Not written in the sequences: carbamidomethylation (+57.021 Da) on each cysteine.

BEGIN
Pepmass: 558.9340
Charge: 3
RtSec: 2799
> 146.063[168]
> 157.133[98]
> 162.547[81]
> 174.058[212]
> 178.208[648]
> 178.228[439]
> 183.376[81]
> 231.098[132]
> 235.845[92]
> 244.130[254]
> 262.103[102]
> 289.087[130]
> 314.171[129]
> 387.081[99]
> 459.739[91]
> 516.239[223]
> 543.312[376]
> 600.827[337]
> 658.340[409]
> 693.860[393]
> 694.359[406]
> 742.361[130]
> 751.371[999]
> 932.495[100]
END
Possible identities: {"(+42.01)-MDADDSRAPK(+114.04)GSLR": "90%"}
Elemental formula: C66H111N23O26S
Precursor error: +0.6 ppm
Share of listed intensity explained: 58%
Bond coverage: 5 of 13
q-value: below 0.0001
Residues the ladder does not order: S6-R14
Marked peaks: 751.371 [y13^2+]; 658.340 [y11^2+]; 694.359 [y12^2+ 13C]; 693.860 [y12^2+]; 543.312 [y9^2+]; 600.827 [y10^2+]; 174.058 [b1]; 146.063 [a1]; 289.087 [b2]; 742.361 [y13-18^2+]

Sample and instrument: Sample species: Homo sapiens. The protease here was trypsin. Instrument: Orbitrap Fusion Lumos (fragmentation by HCD).